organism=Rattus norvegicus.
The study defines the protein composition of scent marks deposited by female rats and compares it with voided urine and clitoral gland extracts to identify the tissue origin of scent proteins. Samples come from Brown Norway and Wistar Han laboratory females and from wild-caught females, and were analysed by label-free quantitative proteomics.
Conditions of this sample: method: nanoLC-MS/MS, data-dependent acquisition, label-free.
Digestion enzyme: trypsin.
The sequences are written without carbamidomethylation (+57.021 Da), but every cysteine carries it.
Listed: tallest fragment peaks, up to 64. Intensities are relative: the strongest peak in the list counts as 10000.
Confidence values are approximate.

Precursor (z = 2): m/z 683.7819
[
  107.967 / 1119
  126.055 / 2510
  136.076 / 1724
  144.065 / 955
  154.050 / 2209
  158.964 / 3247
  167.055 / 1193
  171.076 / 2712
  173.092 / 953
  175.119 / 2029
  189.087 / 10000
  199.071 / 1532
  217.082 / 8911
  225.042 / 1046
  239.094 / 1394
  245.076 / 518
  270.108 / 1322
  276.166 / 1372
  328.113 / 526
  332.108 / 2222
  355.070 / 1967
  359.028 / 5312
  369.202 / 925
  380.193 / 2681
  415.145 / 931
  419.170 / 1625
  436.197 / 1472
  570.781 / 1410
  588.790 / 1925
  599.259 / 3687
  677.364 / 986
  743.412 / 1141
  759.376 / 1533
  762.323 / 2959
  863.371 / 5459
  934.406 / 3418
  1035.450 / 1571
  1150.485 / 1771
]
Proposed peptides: {"SEDTATYYCTR": "99%"}
Mods: only the fixed ones | Formula: C56H83N15O23S | Bonds covered: 9 of 10 | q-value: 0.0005 | Residues whose order the peaks leave open: S1-E2
Interpreted peaks:
[
  107.967 / 1119 <n/a>
  126.055 / 2510 <n/a>
  136.076 / 1724 <immonium Y>
  144.065 / 955 <n/a>
  154.050 / 2209 <n/a>
  158.964 / 3247 <n/a>
  167.055 / 1193 <n/a>
  171.076 / 2712 <n/a>
  173.092 / 953 <int. TA>
  175.119 / 2029 <y1+>
  189.087 / 10000 <a2+>
  199.071 / 1532 <b2-H2O+>
  217.082 / 8911 <b2+>
  225.042 / 1046 <n/a>
  239.094 / 1394 <n/a>
  245.076 / 518 <int. ED>
  270.108 / 1322 <n/a>
  276.166 / 1372 <y2+>
  328.113 / 526 <n/a>
  332.108 / 2222 <b3+>
  355.070 / 1967 <n/a>
  359.028 / 5312 <n/a>
  369.202 / 925 <n/a>
  380.193 / 2681 <n/a>
  415.145 / 931 <b4-H2O+>
  419.170 / 1625 <y3-NH3+>
  436.197 / 1472 <y3+>
  570.781 / 1410 <n/a>
  588.790 / 1925 <n/a>
  599.259 / 3687 <y4+>
  677.364 / 986 <n/a>
  743.412 / 1141 <n/a>
  759.376 / 1533 <n/a>
  762.323 / 2959 <y5+>
  863.371 / 5459 <y6+>
  934.406 / 3418 <y7+>
  1035.450 / 1571 <y8+>
  1150.485 / 1771 <y9+>
]